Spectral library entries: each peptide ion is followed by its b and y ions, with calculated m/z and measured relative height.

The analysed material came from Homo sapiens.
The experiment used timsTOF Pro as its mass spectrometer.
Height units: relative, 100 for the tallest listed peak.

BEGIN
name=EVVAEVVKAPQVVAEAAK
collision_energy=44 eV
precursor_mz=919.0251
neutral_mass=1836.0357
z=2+
│ mz │ RA │ Annotation │
│ 627.335 │ 100 │ b6 │
│ 399.224 │ 92 │ b4 │
│ 528.266 │ 90 │ b5 │
│ 726.403 │ 83 │ b7 │
│ 687.404 │ 65 │ y7 │
│ 328.187 │ 63 │ b3 │
│ 912.515 │ 62 │ y9 │
│ 489.267 │ 43 │ y5 │
│ 983.552 │ 38 │ y10 │
│ 588.335 │ 37 │ y6 │
│ 854.498 │ 35 │ b8 │
│ 1249.715 │ 35 │ b12 │
│ 418.230 │ 20 │ y4 │
│ 925.535 │ 20 │ b9 │
│ 1210.715 │ 20 │ y12 │
│ 1309.784 │ 20 │ y13 │
│ 1111.647 │ 17 │ y11 │
END

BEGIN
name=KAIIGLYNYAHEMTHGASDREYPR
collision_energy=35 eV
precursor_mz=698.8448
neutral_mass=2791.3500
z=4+
│ mz │ RA │ Annotation │
│ 1017.448 │ 100 │ y17++ │
│ 313.223 │ 78 │ b3 │
│ 960.426 │ 76 │ y16++ │
│ 752.884 │ 75 │ b13++ │
│ 497.241 │ 59 │ y8++ │
│ 843.376 │ 49 │ y14++ │
│ 644.805 │ 44 │ y11++ │
│ 426.307 │ 41 │ b4 │
│ 710.325 │ 39 │ y12++ │
│ 774.847 │ 39 │ y13++ │
│ 873.519 │ 35 │ b8 │
│ 878.895 │ 28 │ y15++ │
│ 759.476 │ 26 │ b7 │
│ 1184.032 │ 24 │ y20++ │
│ 1036.583 │ 23 │ b9 │
│ 596.413 │ 12 │ b6 │
END

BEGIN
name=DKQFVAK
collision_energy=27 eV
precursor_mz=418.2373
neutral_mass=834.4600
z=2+
│ mz │ RA │ Annotation │
│ 592.345 │ 100 │ y5 │
│ 464.287 │ 83 │ y4 │
│ 218.150 │ 70 │ y2 │
│ 519.256 │ 32 │ b4 │
│ 372.188 │ 29 │ b3 │
│ 618.325 │ 26 │ b5 │
│ 720.440 │ 13 │ y6 │
│ 317.218 │ 12 │ y3 │
END

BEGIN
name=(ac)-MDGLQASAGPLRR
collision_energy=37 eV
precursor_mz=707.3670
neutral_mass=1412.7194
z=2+
│ mz │ RA │ Annotation │
│ 459.191 │ 100 │ b4 │
│ 587.249 │ 89 │ b5 │
│ 346.107 │ 60 │ b3 │
│ 289.085 │ 51 │ b2 │
│ 1240.676 │ 48 │ y12 │
│ 827.485 │ 43 │ y8 │
│ 598.378 │ 40 │ y5 │
│ 756.448 │ 18 │ y7 │
END

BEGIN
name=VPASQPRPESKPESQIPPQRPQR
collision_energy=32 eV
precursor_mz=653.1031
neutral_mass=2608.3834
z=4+
│ mz │ RA │ Annotation │
│ 603.839 │ 100 │ y10++ │
│ 496.293 │ 75 │ y8++ │
│ 391.225 │ 68 │ y6++ │
│ 716.886 │ 65 │ y12++ │
│ 668.360 │ 51 │ y11++ │
│ 439.751 │ 47 │ y7++ │
│ 878.495 │ 41 │ y7 │
│ 888.971 │ 37 │ y15++ │
│ 268.166 │ 34 │ b3 │
│ 483.256 │ 27 │ b5 │
│ 781.443 │ 23 │ y6 │
END

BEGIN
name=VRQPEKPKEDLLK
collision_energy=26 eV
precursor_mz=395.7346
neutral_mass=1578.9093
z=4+
│ mz │ RA │ Annotation │
│ 384.235 │ 100 │ b3 │
│ 617.350 │ 63 │ y5 │
│ 604.325 │ 60 │ b10++ │
│ 610.331 │ 59 │ b5 │
│ 660.867 │ 52 │ b11++ │
│ 256.177 │ 43 │ b2 │
│ 373.226 │ 41 │ y6++ │
│ 421.753 │ 28 │ y7++ │
│ 373.281 │ 26 │ y3 │
│ 482.290 │ 23 │ b8++ │
│ 738.426 │ 23 │ b6 │
│ 418.243 │ 19 │ b7++ │
│ 488.308 │ 18 │ y4 │
│ 481.288 │ 17 │ b4 │
│ 745.445 │ 15 │ y6 │
│ 260.197 │ 8 │ y2 │
│ 842.498 │ 7 │ y7 │
END

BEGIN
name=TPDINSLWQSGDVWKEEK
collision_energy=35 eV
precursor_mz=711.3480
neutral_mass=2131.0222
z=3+
│ mz │ RA │ Annotation │
│ 719.372 │ 100 │ y5 │
│ 276.155 │ 81 │ y2 │
│ 1015.995 │ 81 │ y17++ │
│ 796.391 │ 69 │ y13++ │
│ 696.333 │ 60 │ y11++ │
│ 990.489 │ 59 │ y8 │
│ 967.468 │ 56 │ y16++ │
│ 360.190 │ 55 │ y5++ │
│ 405.198 │ 54 │ y3 │
│ 1077.521 │ 53 │ y9 │
│ 741.378 │ 51 │ b7 │
│ 314.135 │ 49 │ b3 │
│ 853.413 │ 43 │ y14++ │
│ 539.264 │ 41 │ y9++ │
│ 818.441 │ 41 │ y6 │
│ 541.262 │ 38 │ b5 │
│ 533.293 │ 37 │ y4 │
│ 603.293 │ 36 │ y10++ │
│ 1205.580 │ 36 │ y10 │
│ 1314.596 │ 35 │ b12 │
│ 495.748 │ 34 │ y8++ │
│ 427.219 │ 33 │ b4 │
│ 467.237 │ 33 │ y7++ │
│ 1391.659 │ 28 │ y11 │
│ 752.875 │ 25 │ y12++ │
│ 628.294 │ 20 │ b6 │
│ 1055.516 │ 10 │ b9 │
│ 927.457 │ 9 │ b8 │
│ 933.468 │ 9 │ y7 │
END

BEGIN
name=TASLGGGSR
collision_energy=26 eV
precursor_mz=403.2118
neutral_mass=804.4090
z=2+
│ mz │ RA │ Annotation │
│ 433.215 │ 100 │ y5 │
│ 633.331 │ 64 │ y7 │
│ 262.151 │ 41 │ y2 │
│ 376.194 │ 32 │ y4 │
│ 546.299 │ 24 │ y6 │
END